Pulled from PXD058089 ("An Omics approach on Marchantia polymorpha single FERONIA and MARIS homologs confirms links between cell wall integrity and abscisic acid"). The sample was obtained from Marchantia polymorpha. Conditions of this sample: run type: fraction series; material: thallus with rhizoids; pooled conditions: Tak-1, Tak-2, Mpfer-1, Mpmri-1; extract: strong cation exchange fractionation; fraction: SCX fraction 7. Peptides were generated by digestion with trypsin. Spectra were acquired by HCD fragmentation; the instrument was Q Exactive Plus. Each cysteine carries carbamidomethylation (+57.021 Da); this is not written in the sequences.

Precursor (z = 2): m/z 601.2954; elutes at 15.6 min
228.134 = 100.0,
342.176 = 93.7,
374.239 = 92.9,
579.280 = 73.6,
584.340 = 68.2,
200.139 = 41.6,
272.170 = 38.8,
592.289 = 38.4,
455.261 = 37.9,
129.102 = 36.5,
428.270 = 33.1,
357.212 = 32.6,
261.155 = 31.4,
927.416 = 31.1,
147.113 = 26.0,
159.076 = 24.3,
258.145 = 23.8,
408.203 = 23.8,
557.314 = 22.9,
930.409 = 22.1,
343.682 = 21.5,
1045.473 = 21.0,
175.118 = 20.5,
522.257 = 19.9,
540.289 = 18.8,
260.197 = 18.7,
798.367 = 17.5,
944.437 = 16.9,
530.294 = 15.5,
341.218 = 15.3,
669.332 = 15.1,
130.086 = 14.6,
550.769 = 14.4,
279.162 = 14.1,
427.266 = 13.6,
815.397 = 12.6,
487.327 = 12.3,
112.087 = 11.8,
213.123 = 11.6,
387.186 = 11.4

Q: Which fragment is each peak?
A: 175.118: y1+; 272.170: y2+; 428.270: y3+; 557.314: y4+; 343.682: y5++; 815.397: y6+; 408.203: y6++; 944.437: y7+; 522.257: y8++; 550.769: y9++; 159.076: b2+; 258.145: b3+; 387.186: b4+; 930.409: b8+; 540.289: y4-NH3+; 669.332: y5-NH3+; 798.367: y6-NH3+; 927.416: y7-NH3+; 592.289: precursor-H2O++; 112.087: imm. R-NH3

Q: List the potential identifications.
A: TGVEEEERPR [99%]

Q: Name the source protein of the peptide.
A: RRM domain-containing protein (AXG93_2528s1480, A0A176WR57), residues 751 to 760; number of other genes with the same peptide: 1.

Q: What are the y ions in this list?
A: y1, y2, y3, y4, y5, y6, y7, y8 and y9.